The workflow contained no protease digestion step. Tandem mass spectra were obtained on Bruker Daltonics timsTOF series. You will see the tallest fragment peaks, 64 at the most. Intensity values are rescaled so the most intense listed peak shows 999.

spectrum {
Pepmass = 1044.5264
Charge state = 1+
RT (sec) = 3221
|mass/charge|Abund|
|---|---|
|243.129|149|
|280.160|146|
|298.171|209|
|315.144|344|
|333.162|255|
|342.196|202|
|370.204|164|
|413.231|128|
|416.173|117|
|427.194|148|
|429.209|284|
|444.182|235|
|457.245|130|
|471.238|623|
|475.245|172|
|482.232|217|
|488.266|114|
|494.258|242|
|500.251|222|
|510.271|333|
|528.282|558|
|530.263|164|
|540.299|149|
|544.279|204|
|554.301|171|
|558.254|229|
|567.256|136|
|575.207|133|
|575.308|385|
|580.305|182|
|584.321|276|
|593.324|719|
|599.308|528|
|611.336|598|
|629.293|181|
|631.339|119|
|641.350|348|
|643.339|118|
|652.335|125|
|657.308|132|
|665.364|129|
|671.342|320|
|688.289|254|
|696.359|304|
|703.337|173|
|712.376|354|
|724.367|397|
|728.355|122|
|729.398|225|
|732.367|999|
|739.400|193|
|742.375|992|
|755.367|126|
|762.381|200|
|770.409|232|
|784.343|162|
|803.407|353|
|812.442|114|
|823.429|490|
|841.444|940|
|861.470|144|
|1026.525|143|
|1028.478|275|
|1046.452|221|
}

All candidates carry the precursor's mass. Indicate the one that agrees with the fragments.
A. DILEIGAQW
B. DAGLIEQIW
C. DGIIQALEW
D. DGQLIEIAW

Select A (DILEIGAQW). Number of matched b and y ions: 7 for A, 1 for B, 0 for C and 1 for D.

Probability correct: 99%
Peak labels: y2-H2O at 315.144 | y2 at 333.162 | b3 at 342.196 | y4-NH3 at 444.182 | b4 at 471.238 | b5 at 584.321 | b6 at 641.350 | y6 at 703.337 | b7 at 712.376 | b8-NH3 at 823.429 | parent-H2O at 1026.525